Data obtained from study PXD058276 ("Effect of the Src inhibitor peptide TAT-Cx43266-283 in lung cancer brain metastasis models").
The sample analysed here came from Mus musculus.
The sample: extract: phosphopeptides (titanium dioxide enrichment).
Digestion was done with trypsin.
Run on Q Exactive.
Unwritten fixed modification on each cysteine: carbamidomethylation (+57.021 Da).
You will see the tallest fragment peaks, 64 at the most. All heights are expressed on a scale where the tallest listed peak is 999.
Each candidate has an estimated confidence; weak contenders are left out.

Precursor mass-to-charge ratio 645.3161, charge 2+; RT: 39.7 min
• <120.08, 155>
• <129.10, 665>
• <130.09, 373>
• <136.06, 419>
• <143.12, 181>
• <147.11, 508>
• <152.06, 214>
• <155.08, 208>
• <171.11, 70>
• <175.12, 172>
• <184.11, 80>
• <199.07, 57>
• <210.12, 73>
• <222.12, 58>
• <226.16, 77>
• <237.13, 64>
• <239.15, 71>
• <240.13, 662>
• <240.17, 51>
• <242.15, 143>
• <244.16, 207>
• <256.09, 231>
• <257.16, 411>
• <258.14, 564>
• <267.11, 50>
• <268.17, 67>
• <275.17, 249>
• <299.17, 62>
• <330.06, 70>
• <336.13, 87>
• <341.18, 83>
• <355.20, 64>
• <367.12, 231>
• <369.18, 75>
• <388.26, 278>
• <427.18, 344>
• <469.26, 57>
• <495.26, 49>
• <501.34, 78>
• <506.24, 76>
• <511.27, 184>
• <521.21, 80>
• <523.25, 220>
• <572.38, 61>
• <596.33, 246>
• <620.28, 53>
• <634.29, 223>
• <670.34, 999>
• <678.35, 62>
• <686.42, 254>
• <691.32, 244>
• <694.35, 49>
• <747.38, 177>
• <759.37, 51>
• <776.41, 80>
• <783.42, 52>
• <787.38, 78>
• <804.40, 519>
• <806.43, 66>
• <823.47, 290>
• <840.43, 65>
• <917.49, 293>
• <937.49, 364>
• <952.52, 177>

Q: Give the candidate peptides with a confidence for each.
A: GLS[+79.9663]EHNALLQK
Confidence in the match: 99%

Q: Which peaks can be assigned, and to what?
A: y1 147.11 | y2 275.17 | y3 388.26 | y4 501.34 | y5 572.38 | y6 686.42 | y7 823.47 | y8 952.52 | b2 171.11 | y1-H2O 129.10 | y1-NH3 130.09 | y2-H2O 257.16 | y2-NH3 258.14 | y9-H3PO4++ 511.27 | b3-H3PO4 240.13 | b4-H3PO4 369.18 | b5-H3PO4 506.24 | b6-H3PO4 620.28 | b7-H3PO4 691.32 | b8-H3PO4 804.40 | b9-H3PO4 917.49 | a2 143.12 | p-H3PO4++ 596.33 | int(LQ) 242.15 | int(EH) 267.11 | int(NAL) 299.17

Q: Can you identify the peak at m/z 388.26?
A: The ion observed at m/z 388.26 is y3. It represents the last 3 residues (LQK), charge 1+.

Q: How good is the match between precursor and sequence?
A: m/z calculated: 645.3161. Resulting error: 0.0 ppm.

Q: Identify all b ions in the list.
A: b2.

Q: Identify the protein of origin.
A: Voltage-dependent N-type calcium channel subunit alpha-1B (Cacna1b, O55017), residues 2219 to 2229.